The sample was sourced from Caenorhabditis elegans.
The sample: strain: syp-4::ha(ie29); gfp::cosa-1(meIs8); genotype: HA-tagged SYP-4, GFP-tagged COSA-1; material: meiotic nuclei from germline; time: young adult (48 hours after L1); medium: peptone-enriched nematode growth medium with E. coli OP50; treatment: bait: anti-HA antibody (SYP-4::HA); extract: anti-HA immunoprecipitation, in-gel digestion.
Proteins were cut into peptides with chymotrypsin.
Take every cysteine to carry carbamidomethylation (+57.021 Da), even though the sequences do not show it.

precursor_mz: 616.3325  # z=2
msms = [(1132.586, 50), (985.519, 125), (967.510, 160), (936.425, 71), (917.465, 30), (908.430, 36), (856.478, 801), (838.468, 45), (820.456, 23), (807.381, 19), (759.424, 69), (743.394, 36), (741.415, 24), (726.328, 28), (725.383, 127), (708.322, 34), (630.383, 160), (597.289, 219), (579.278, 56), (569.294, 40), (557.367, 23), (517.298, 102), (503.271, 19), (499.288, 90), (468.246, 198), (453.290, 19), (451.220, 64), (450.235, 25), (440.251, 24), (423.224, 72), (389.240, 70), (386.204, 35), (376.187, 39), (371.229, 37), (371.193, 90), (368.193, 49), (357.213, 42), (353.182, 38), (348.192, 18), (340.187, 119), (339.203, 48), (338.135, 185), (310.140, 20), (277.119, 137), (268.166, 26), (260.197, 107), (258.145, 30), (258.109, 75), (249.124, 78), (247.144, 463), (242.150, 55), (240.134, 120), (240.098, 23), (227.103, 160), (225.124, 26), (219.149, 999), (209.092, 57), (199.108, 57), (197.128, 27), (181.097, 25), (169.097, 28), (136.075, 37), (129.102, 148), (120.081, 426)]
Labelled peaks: y2 (260.197), y3 (389.240), y4 (517.298), y5 (630.383), y6 (759.424), y7 (856.478), y8 (985.519), y9 (1132.586), b2 (247.144), b3 (376.187), y3-H2O (371.229), y4-H2O (499.288), y6-H2O (741.415), y7-H2O (838.468), y8-H2O (967.510), a2 (219.149), a3 (348.192), int EP-CO (199.108), int EP-H2O (209.092), int EP (227.103), int QE-H2O (240.098), int EK-H2O (240.134), int LQ (242.150), int FE-CO (249.124), int QE (258.109), int EK (258.145), int FE (277.119), int PEL (340.187), int ELQ-H2O (353.182), int QEK-H2O (368.193), int ELQ (371.193), int QEK (386.204), int PELQ (468.246), int PELQE (597.289), int PELQEK (725.383), imm F (120.081)
Match: VFEPELQEKL (firm)
Theoretical neutral mass: 1230.6496 Da | Mass error: +0.7 ppm | Bond coverage: 8 of 9 | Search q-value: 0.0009 | Source protein: Inositol-3-phosphate synthase (inos-1, G5ED01) | Protein's organism: Caenorhabditis elegans | Measured neutral mass: 1230.650 Da | Peptide ends: one end was not made by the enzyme | Residues whose order the peaks leave open: K9-L10